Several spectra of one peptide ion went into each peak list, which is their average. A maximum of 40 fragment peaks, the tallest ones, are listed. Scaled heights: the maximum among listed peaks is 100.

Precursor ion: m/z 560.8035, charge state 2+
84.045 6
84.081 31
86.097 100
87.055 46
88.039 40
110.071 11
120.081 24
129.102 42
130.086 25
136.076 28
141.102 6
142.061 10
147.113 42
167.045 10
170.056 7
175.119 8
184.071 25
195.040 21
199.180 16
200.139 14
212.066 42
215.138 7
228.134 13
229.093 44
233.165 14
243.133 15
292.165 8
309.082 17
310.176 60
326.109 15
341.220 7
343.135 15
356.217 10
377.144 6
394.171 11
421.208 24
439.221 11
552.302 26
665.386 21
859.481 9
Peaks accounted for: 147.113 [y1 +K], 310.176 [y2 +Y], 439.221 [y3 +E], 552.302 [y4 +L], 665.386 [y5 +I], 229.093 [b2 +NN], 343.135 [b3 +N], 129.102 [y1-H2O], 130.086 [y1-NH3], 292.165 [y2-H2O], 421.208 [y3-H2O], 212.066 [b2-NH3], 326.109 [b3-NH3], 87.055 [a1], 200.139 [int(NI-CO)], 215.138 [int(LE-CO)], 228.134 [int(NI)], 243.133 [int(LE)], 341.220 [int(NII)], 356.217 [int(ILE)], 84.045 [E-H2O immonium], 84.081 [K-NH3 immonium], 86.097 [L/I immonium], 136.076 [Y immonium]
Candidate: NNNIILEYK (near certain)
Modifications: none; Intensity explained: 74%; Bond coverage: 7 of 8; Order taken from the database: none

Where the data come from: Sample species: Escherichia coli. The fragmentation method was HCD.